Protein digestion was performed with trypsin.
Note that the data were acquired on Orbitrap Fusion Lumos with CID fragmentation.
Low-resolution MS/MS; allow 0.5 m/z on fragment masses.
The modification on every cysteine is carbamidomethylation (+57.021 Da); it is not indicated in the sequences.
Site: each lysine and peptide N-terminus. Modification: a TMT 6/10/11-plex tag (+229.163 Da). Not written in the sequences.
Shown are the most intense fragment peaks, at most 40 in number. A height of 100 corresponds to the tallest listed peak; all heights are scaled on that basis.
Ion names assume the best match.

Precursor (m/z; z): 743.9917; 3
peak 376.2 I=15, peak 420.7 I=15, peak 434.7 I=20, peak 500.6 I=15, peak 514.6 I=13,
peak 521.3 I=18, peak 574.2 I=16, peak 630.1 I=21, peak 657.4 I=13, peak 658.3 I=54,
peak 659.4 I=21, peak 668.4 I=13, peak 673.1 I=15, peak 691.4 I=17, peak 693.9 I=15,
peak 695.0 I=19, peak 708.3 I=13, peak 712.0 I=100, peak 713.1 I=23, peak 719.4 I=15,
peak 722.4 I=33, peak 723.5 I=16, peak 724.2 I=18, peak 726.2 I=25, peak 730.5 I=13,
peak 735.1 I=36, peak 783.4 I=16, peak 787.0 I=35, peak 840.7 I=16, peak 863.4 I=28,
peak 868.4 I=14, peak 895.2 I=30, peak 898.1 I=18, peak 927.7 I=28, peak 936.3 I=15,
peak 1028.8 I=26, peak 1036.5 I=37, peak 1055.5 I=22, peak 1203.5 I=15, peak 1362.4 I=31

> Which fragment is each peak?
376.2 is y1, 434.7 is b5^2, 514.6 is b6^2, 521.3 is b2, 658.3 is b3, 659.4 is b3 isotope, 668.4 is b8^2, 726.2 is b9^2, 783.4 is b10^2, 787.0 is y10^2, 863.4 is b11^2, 868.4 is b5, 895.2 is y5, 927.7 is b12^2, 1055.5 is y6, 1362.4 is y8

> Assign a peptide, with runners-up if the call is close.
MCHPLCFCDDCEK (99%)

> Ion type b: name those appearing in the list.
b2, b3, b5, b6, b8, b9, b10, b11 and b12.